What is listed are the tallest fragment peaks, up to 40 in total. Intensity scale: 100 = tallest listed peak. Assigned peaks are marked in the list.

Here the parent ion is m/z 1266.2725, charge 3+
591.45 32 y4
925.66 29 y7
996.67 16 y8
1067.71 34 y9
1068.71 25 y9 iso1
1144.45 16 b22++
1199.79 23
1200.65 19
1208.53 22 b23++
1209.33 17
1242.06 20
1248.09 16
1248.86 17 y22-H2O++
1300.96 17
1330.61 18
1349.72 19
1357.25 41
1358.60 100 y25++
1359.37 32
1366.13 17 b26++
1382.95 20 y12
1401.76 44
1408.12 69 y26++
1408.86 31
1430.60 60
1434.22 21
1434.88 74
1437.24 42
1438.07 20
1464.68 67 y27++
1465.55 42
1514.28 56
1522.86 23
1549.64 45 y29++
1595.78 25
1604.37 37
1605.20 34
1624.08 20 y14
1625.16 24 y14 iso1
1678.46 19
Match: SLLEEQAVIVGGSNHSHATQDLQDSIAAGNYPEW[Dioxidation]K (unlikely)
Neutral mass: 3795.796 Da

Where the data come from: The sample was prepared from Selaginella moellendorffii. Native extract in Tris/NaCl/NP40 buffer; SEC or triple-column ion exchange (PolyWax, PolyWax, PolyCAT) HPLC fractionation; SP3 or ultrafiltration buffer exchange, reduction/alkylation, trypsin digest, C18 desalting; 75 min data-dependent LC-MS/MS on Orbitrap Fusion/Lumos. The protease used was trypsin. Which instrument? Orbitrap Fusion Lumos. Low-resolution MS/MS; allow 0.5 m/z on fragment masses.